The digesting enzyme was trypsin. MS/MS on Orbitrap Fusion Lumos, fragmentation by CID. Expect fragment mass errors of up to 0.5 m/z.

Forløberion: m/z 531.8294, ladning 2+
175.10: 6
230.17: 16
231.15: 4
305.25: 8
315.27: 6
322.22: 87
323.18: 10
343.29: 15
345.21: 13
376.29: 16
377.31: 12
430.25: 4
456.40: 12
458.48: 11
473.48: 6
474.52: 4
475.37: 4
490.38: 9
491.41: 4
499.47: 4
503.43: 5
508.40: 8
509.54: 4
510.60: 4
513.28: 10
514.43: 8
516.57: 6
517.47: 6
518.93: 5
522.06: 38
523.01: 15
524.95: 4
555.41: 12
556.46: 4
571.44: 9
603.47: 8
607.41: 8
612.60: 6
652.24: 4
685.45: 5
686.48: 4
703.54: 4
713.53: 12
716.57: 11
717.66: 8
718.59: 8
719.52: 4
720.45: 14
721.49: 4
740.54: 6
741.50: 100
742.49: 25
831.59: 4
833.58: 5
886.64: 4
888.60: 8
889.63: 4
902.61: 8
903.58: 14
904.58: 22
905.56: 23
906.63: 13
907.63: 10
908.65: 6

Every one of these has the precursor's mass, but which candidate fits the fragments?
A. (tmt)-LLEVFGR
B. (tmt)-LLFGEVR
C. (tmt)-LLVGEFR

C, which is (tmt)-LLVGEFR.

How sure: 99%
Annotation: 175.10 is y1, 322.22 is y2, 508.40 is y4, 607.41 is y5, 720.45 is y6, 343.29 is b1, 456.40 is b2, 555.41 is b3, 612.60 is b4, 741.50 is b5, 888.60 is b6, 305.25 is y2-17, 315.27 is a1, 713.53 is a5, 509.54 is y4 M+1, 556.46 is b3 M+1, 721.49 is y6 M+1, 742.49 is b5 M+1, 889.63 is b6 M+1